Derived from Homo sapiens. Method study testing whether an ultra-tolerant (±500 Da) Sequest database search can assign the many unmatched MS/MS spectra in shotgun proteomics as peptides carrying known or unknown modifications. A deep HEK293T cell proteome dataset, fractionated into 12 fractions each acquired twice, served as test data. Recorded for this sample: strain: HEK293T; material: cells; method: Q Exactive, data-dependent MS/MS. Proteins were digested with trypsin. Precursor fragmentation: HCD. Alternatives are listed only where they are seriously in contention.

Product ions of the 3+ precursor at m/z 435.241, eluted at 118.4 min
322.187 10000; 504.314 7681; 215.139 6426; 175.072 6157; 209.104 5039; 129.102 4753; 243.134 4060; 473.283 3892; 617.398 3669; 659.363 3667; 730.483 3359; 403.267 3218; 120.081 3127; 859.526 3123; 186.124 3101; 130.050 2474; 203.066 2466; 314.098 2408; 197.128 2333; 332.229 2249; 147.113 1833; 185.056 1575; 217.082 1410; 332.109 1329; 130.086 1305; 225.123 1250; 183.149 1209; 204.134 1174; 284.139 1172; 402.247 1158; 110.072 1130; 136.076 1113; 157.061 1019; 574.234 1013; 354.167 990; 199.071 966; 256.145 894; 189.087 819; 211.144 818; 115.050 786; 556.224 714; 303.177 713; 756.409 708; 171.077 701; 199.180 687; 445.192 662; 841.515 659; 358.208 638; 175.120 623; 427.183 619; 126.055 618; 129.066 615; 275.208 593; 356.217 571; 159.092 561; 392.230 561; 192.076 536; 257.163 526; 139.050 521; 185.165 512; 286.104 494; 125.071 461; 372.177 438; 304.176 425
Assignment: DSEIELLTAGKK
Probability correct: 99%
Close rivals: n/a
Mods: none
Theoretical neutral mass: 1302.7031 Da
Explained intensity: 44%
Backbone bonds with an ion: 10 of 11
From protein: Midasin (MDN1, Q9NU22)
Species: Homo sapiens
Order not fixed by the main ion series: D1-S2
Matched peaks:
322.187 10000 (unknown); 504.314 7681 (y5+); 215.139 6426 (unknown); 175.072 6157 (a2+); 209.104 5039 (unknown); 129.102 4753 (y1-H2O+); 243.134 4060 (unknown); 473.283 3892 (unknown); 617.398 3669 (y6+); 659.363 3667 (unknown); 730.483 3359 (y7+); 403.267 3218 (y4+); 120.081 3127 (unknown); 859.526 3123 (y8+); 186.124 3101 (unknown); 130.050 2474 (unknown); 203.066 2466 (b2+); 314.098 2408 (b3-H2O+); 197.128 2333 (unknown); 332.229 2249 (y3+); 147.113 1833 (y1+); 185.056 1575 (b2-H2O+); 217.082 1410 (unknown); 332.109 1329 (b3+); 130.086 1305 (y1-NH3+); 225.123 1250 (unknown); 183.149 1209 (unknown); 204.134 1174 (unknown); 284.139 1172 (unknown); 402.247 1158 (unknown); 110.072 1130 (unknown); 136.076 1113 (unknown); 157.061 1019 (unknown); 574.234 1013 (b5+); 354.167 990 (int. EIE-H2O); 199.071 966 (unknown); 256.145 894 (unknown); 189.087 819 (unknown); 211.144 818 (unknown); 115.050 786 (unknown); 556.224 714 (b5-H2O+); 303.177 713 (unknown); 756.409 708 (unknown); 171.077 701 (unknown); 199.180 687 (unknown); 445.192 662 (b4+); 841.515 659 (y8-H2O+); 358.208 638 (int. TAGK); 175.120 623 (unknown); 427.183 619 (b4-H2O+); 126.055 618 (unknown); 129.066 615 (unknown); 275.208 593 (y2+); 356.217 571 (int. IEL); 159.092 561 (unknown); 392.230 561 (unknown); 192.076 536 (unknown); 257.163 526 (int. AGK); 139.050 521 (unknown); 185.165 512 (unknown); 286.104 494 (unknown); 125.071 461 (unknown); 372.177 438 (int. EIE); 304.176 425 (unknown)